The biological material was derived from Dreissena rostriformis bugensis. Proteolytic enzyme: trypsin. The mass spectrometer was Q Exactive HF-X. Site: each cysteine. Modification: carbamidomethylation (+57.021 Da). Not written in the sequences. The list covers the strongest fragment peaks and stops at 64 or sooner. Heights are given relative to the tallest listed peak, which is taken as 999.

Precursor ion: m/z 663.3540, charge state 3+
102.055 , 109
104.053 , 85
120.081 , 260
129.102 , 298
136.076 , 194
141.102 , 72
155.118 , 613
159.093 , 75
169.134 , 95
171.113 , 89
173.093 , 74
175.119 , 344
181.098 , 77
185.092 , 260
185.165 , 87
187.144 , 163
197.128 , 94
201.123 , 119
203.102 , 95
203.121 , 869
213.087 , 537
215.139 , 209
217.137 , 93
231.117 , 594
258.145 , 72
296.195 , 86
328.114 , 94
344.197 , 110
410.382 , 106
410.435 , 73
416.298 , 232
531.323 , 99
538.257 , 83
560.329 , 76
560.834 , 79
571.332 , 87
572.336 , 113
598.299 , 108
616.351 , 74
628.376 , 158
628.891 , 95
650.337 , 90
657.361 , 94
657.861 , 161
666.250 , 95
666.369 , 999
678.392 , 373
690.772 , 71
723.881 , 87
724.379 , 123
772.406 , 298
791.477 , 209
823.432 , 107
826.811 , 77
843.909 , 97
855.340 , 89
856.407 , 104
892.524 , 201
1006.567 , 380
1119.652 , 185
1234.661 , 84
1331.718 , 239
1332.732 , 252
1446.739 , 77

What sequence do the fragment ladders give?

The precursor m/z of 663.3540 at charge 3+ translates to a neutral mass of 1987.040 Da.

Beginning at water plus a proton (19.018), read the y ions from the C-terminus:
y1 175.119: +156.101 = R
y3 416.298: +241.179 = a gap (could be K + L/I, in either order)
y4 531.323: +115.025 = D
y5 678.392: +147.069 = F
y6 791.477: +113.085 = L/I
y7 892.524: +101.047 = T
y8 1006.567: +114.043 = N
y9 1119.652: +113.085 = L/I
y10 1234.661: +115.009 = D
y11 1331.718: +97.057 = P
y12 1446.739: +115.021 = D
The gap from the last y ion to the whole peptide (MH+) is 541.31, which corresponds to unidentified residues

b series, N-terminal end first, starting from the mass of a proton (1.007):
b2 231.117: +230.110 = a gap (could be E + T, or M + V, in either order)
b3 344.197: +113.080 = L/I

Between the cleavages of b 344.197 and y 1446.739, by the precursor mass: 198.12 = a gap (could be P + T, or V + V, in either order)

Partial sequence: {230.110}L{198.12}DPDLNTLFD{241.179}R. I and L are not distinguished.

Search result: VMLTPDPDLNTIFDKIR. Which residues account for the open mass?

VM accounts for the 230.110 gap (calc. 230.109).
TP accounts for the 198.12 gap (calc. 198.100).
KI accounts for the 241.179 gap (calc. 241.179).
Total: 1987.045 Da calculated, 1987.040 Da from the precursor.

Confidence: firm
Labelled peaks: M immonium at 104.053 | F immonium at 120.081 | y(1) at 175.119 | PD-CO internal at 185.092 | LT-CO internal at 187.144 | LT-H2O internal at 197.128 | a(2) at 203.121 | PD internal at 213.087 | LT internal at 215.139 | b(2) at 231.117 | DPD internal at 328.114 | b(3) at 344.197 | y(3) at 416.298 | y(4) at 531.323 | y(9)++ at 560.329 | y(9)++ 13C at 560.834 | y(11)-NH3++ at 657.861 | y(11)++ at 666.369 | y(5) at 678.392 | y(12)++ at 723.881 | y(12)++ 13C at 724.379 | y(13)++ at 772.406 | y(6) at 791.477 | y(7) at 892.524 | y(8) at 1006.567 | y(9) at 1119.652 | y(10) at 1234.661 | y(11) at 1331.718 | y(11) 13C at 1332.732 | y(12) at 1446.739